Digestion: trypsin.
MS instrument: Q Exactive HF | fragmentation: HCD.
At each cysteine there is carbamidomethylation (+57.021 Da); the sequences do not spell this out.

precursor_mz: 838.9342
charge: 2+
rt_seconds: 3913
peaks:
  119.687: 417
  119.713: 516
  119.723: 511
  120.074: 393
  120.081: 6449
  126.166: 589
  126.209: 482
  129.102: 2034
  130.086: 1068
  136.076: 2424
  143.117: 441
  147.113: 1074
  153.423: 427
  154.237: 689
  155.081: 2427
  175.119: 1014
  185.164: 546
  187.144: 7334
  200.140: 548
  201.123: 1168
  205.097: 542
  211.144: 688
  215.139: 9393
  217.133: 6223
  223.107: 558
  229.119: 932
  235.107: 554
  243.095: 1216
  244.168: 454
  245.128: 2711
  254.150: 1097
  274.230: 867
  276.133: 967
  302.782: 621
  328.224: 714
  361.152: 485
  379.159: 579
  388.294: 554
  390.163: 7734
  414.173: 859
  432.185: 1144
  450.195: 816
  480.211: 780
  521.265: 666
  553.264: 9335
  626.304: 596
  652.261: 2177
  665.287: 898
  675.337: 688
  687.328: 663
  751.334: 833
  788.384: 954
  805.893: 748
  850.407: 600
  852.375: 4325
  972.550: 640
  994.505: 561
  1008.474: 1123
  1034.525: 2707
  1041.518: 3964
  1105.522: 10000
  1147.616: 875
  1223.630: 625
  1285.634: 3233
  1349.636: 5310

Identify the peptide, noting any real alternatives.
{"TLLPFPGVTVGDM(ox)GEK": 0.99}

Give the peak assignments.
y(11) 1105.522, b(2) 215.139, y(11)(2+) 553.264, a(2) 187.144, imm F 120.081, internal PF-CO 217.133, y(13) 1349.636, y(8) 852.375, y(11)-CH4SO 1041.518, y(13)-CH4SO 1285.634, internal PF 245.128, internal PG 155.081, y(6) 652.261, y(1)-H2O 129.102, internal VT 201.123, y(10) 1008.474, internal PGV 254.150, y(1) 147.113, y(1)-NH3 130.086, y(7) 751.334, y(4) 480.211, b(3) 328.224, internal LP 211.144, y(11)-CH4SO(2+) 521.265, y(7)-CH4SO 687.328